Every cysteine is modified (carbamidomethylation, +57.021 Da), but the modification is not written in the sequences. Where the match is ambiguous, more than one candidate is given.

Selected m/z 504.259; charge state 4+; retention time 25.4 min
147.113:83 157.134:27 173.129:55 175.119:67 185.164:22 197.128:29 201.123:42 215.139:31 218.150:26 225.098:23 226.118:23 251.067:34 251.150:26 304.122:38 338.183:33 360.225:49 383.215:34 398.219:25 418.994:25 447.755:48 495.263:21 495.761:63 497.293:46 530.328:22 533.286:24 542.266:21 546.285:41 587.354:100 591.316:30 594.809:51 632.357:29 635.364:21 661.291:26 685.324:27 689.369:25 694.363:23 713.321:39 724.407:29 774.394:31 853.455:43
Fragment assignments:
173.13,a2
175.12,y1
201.12,b2
338.18,b3
383.22,y3
495.76,y8++
546.29,y9++
594.81,y10++
713.32,b6
724.41,y6
853.46,y7
Ranking:
1) LSHPDYIPTHEDILHAR, secure, 99%
Chemical formula: C90H136N26O27
Matched intensity: 34%
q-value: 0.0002
Residues whose order the peaks leave open: L1-S2, P4-Y6, D12-L14, H15-A16

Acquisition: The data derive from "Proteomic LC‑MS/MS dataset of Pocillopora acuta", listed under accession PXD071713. Sampled organism(s): Pocillopora acuta. Recorded for this sample: material: whole larvae (pool of 10); time: planula larva. The peptides come from proteins digested with trypsin. Recorded with HCD fragmentation (instrument: Q Exactive HF).